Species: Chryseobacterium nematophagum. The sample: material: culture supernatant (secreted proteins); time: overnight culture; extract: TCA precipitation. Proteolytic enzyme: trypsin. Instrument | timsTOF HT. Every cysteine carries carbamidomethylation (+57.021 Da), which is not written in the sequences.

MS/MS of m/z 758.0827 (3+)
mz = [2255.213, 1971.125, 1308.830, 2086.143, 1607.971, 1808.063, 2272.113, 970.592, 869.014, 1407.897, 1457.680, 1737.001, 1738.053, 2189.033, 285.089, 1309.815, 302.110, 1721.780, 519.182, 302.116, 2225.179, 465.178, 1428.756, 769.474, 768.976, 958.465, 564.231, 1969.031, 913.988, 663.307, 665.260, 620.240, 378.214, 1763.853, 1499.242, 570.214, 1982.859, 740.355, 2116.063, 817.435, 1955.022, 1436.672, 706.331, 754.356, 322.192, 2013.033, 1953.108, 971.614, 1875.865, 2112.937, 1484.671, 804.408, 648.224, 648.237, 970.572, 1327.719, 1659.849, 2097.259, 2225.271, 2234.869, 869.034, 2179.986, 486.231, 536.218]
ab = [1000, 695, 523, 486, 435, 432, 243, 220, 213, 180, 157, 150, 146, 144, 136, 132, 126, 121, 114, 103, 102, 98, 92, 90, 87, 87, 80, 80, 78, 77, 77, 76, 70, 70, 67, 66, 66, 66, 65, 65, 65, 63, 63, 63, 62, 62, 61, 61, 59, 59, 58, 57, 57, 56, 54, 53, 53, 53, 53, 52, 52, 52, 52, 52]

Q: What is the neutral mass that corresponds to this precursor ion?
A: 2271.226 Da, where the mass equals 3 times (m/z − 1.00728).

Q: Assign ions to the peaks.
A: y(9) = 970.592, y(12) = 1308.830, y(13) = 1407.897, y(14) 2+ = 768.976, y(15) = 1607.971, y(16) = 1737.001, y(16) 2+ = 869.014, y(17) = 1808.063, y(18) = 1971.125, y(19) = 2086.143, b(2) = 302.116, b(3) = 465.178, b(4) = 536.218, b(5) = 665.260, b(18) = 2013.033, y(7)-NH3 = 769.474, y(18)-H2O = 1953.108, b(5)-NH3 = 648.224

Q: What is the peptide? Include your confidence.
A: WDYAQ[Deamidated]AEVPLKPSKLDAVIK - 99%